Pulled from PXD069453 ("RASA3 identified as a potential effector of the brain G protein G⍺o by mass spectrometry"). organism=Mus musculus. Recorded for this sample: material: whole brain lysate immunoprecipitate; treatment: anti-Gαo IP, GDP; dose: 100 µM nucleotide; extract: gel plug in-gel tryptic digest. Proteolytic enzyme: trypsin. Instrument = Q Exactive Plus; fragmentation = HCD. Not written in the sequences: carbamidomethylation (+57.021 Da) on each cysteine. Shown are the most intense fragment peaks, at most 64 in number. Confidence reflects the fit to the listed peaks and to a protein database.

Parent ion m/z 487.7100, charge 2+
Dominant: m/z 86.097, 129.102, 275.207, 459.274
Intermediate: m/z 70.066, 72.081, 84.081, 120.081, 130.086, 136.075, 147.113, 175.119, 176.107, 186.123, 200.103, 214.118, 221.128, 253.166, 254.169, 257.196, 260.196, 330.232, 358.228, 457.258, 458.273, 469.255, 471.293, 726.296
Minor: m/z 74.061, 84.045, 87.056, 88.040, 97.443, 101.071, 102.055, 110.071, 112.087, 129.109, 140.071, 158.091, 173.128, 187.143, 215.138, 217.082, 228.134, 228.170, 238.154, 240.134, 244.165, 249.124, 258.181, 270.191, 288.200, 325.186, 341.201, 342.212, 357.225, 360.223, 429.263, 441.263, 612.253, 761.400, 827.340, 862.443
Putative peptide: FTNNCYR
Estimated probability: 90%
Modified residues: only the fixed ones; Theoretical neutral mass: 973.4076 Da; Mass error: -2.2 ppm; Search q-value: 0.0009; Taxon: Mus musculus; Neutral mass: 973.405 Da
Interpreted peaks: 175.12 -> y1, 612.25 -> y4, 726.30 -> y5, 827.34 -> y6, 249.12 -> b2, 158.09 -> y1-NH3, 221.13 -> a2, 74.06 -> T immonium, 87.06 -> N immonium, 112.09 -> R-NH3 immonium, 120.08 -> F immonium, 136.08 -> Y immonium